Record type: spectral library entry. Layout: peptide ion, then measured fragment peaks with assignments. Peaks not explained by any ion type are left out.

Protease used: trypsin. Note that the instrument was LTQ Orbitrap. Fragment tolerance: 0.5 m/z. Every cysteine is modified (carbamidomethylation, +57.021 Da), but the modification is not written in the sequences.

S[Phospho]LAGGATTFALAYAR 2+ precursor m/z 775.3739
368.27 <27%> (b5-H3PO4)
409.21 <31%> (b4 or y3)
439.13 <38%> (b6-H3PO4)
480.32 <88%> (y4)
593.42 <46%> (y5)
620.20 <19%> (b7-H2O)
664.33 <40%> (y6)
766.45 <79%> (parent-H2O²⁺)
788.39 <19%> (b9-H3PO4)
811.43 <53%> (y7)
859.45 <73%> (b10-H3PO4)
912.54 <67%> (y8)
972.55 <39%> (b11-H3PO4)
1013.58 <100%> (y9)
1141.60 <27%> (y11 or b12)
1180.63 <25%> (y12-H2O)
1198.56 <85%> (y12)
1206.61 <28%> (b13-H3PO4)
1304.60 <19%> (b13)
Certainty: 0.99

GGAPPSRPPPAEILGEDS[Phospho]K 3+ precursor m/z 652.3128
517.18 <9%> (y5-H3PO4)
518.21 <2%> (y5-H3PO4 13C)
590.87 <100%> (y16³⁺)
667.01 <8%> (y12²⁺)
671.08 <15%> (b14²⁺)
696.09 <3%> (y13-H3PO4²⁺)
728.37 <5%> (y6)
729.24 <1%> (y6 13C)
764.18 <2%> (b16²⁺)
836.49 <3%> (y16-H3PO4²⁺)
837.14 <15%> (y15²⁺)
885.65 <19%> (y16²⁺)
Certainty: 0.99

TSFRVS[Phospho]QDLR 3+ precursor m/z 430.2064
161.12 <5%> (a2)
189.06 <9%> (b2)
288.28 <30%> (y2)
452.35 <10%> (b8-H3PO4²⁺)
477.41 <5%> (y7²⁺)
492.33 <14%> (b4)
501.23 <11%> (b8²⁺)
545.52 <6%> (y9-H3PO4²⁺)
550.77 <100%> (y8²⁺)
585.51 <5%> (y9-H2O²⁺)
594.63 <18%> (y9²⁺)
Certainty: 0.99